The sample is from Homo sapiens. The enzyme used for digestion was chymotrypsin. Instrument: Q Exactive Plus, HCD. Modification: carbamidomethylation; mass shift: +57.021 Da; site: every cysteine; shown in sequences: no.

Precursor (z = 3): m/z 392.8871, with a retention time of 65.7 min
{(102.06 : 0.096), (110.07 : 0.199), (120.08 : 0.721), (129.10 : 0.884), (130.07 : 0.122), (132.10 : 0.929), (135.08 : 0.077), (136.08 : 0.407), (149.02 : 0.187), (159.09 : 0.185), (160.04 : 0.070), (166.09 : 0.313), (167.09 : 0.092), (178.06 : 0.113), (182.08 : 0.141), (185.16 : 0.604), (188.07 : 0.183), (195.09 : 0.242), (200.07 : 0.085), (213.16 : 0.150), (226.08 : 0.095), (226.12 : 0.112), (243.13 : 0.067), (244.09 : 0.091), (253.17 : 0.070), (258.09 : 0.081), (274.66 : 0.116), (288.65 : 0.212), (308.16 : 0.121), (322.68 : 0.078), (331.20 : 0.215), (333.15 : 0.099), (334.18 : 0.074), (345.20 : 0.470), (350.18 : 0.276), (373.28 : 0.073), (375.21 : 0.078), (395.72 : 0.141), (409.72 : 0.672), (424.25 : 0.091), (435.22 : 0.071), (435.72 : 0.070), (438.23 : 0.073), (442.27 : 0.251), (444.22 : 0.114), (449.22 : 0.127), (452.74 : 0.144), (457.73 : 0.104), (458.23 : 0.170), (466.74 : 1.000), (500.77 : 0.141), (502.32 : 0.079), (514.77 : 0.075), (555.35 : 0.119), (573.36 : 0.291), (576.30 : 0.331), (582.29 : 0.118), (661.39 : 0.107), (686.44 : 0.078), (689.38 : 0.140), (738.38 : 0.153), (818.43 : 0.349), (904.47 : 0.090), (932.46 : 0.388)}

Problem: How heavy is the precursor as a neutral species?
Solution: The calculation (m/z − 1.00728) × 3 returns 1175.639 Da.

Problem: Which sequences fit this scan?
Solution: GHRPQLENLL (confidence 99%)

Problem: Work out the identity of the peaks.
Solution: 132.10 [y1], 195.09 [b2], 576.30 [b5], 288.65 [b5^2], 689.38 [b6], 345.20 [b6^2], 818.43 [b7], 409.72 [b7^2], 932.46 [b8], 466.74 [b8^2], 457.73 [b8-H2O^2], 458.23 [b8-NH3^2], 514.77 [b9-NH3^2], 167.09 [a2], 661.39 [a6], 904.47 [a8], 582.29 [int(PQLEN)], 102.06 [immonium E], 110.07 [immonium H]

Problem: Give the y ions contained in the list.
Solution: y1.

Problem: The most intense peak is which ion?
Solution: m/z 466.74 = b8^2; the first 8 residues (GHRPQLEN), charge 2+.

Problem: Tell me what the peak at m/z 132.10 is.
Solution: The ion y1 gives the peak at m/z 132.10; it corresponds to the last residue (L), charge 1+.

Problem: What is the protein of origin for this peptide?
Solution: E3 ubiquitin-protein ligase UBR4 (UBR4, Q5T4S7), residues 3755 to 3764.